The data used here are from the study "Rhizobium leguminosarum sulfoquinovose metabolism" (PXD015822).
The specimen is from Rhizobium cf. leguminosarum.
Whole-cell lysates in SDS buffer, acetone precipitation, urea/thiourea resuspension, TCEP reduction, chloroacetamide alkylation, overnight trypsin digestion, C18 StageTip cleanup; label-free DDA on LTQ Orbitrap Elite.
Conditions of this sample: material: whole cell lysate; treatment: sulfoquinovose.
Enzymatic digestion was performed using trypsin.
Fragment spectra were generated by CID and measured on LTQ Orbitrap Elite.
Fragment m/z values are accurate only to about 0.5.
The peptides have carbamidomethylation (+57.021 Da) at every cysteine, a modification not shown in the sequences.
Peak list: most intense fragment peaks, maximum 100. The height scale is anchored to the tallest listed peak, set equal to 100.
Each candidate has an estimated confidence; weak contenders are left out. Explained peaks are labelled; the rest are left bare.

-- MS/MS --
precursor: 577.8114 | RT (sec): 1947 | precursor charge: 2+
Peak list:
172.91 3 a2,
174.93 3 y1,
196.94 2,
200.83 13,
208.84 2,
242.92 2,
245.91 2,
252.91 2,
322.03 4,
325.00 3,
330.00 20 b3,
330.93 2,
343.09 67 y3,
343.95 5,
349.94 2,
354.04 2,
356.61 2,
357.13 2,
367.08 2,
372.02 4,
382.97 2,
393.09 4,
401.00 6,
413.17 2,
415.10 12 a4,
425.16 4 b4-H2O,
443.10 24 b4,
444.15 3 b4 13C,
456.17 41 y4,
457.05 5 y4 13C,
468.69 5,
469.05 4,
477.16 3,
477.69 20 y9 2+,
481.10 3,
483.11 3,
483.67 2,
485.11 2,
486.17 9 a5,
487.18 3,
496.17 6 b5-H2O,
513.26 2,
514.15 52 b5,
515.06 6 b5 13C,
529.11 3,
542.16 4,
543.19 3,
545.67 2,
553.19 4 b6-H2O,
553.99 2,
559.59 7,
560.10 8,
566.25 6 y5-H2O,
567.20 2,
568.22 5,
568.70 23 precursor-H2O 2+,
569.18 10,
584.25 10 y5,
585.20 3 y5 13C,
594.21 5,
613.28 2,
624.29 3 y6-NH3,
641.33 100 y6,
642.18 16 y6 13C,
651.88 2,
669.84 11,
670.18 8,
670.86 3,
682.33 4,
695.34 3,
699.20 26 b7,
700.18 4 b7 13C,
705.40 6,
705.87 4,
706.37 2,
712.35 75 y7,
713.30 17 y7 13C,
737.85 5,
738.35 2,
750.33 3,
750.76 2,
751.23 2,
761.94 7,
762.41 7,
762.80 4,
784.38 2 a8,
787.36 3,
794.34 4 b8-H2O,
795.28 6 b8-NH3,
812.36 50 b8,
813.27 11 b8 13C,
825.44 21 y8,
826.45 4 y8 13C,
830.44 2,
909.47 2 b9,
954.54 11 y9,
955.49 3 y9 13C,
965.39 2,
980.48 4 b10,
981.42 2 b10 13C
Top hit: AEEIAGQLPAR (confidence 0.99)
Chemical formula: C49H83N15O17 | Explained intensity: 75% | Measured neutral mass: 1153.608 Da | Residues whose order the peaks leave open: A1-E2